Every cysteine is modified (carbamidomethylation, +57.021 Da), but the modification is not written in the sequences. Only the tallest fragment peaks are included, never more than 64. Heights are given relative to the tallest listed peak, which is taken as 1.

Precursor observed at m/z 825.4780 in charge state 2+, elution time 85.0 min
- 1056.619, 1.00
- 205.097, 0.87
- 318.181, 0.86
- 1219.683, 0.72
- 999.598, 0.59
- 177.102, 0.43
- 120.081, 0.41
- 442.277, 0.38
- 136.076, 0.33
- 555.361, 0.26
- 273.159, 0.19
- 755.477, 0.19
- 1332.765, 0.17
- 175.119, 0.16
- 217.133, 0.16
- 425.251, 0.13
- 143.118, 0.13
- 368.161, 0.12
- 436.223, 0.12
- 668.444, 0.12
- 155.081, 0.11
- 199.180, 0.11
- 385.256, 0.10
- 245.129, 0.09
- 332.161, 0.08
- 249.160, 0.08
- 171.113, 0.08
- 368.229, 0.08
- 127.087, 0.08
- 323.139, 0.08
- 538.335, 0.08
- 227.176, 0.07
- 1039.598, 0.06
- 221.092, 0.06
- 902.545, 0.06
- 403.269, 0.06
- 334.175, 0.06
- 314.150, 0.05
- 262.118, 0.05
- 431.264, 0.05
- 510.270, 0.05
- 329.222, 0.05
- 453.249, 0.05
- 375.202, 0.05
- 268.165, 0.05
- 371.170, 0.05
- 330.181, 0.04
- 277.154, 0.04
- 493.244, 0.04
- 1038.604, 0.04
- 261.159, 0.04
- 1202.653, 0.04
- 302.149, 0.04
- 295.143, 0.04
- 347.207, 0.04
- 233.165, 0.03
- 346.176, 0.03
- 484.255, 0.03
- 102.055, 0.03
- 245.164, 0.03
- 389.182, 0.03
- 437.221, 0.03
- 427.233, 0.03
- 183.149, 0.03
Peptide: GFLLYGPFSILGPLR [firm]
Mods: none
Chemical formula: C82H124N18O18
Mass error: +4.5 ppm
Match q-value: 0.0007
Protein match: Photosystem I reaction center subunit XI (psaL, P95822)
Protein positions: 55-69
Organism: Synechococcus elongatus
Precursor neutral mass: 1648.941 Da
Peptide ends: one end was not made by the enzyme
Order taken from the database: G1-F2, P13-L14
Peak assignments: 175.12 y(1), 385.26 y(3), 442.28 y(4), 555.36 y(5), 668.44 y(6), 755.48 y(7), 902.55 y(8), 999.60 y(9), 1056.62 y(10), 1219.68 y(11), 1332.77 y(12), 205.10 b(2), 318.18 b(3), 431.26 b(4), 368.23 y(3)-17, 425.25 y(4)-17, 538.34 y(5)-17, 1038.60 y(10)-18, 1039.60 y(10)-17, 1202.65 y(11)-17, 177.10 a(2), 403.27 a(4), 127.09 internal GP-28, 143.12 internal LG-28, 155.08 internal GP, 171.11 internal LG, 199.18 internal LL-28, 217.13 internal PF-28, 221.09 internal YG, 227.18 internal LL, 233.17 internal FL-28, 245.13 internal PF, 249.16 internal LY-28, 261.16 internal FL, 268.17 internal LGP, 277.15 internal LY, 302.15 internal GPF, 314.15 internal PFS-18, 332.16 internal PFS, 334.18 internal LYG, 389.18 internal GPFS, 120.08 imm(F), 136.08 imm(Y)

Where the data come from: Taxonomy: Synechococcus elongatus PCC 7942 = FACHB-805. Sample details: strain: PCC 7942; material: isolated thylakoid membranes; genotype: wild type; medium: BG11; treatment: growth light (40 µmol photons m-2 s-1); time: 14 days. Protein digestion was performed with trypsin. The instrument in this experiment was Q Exactive.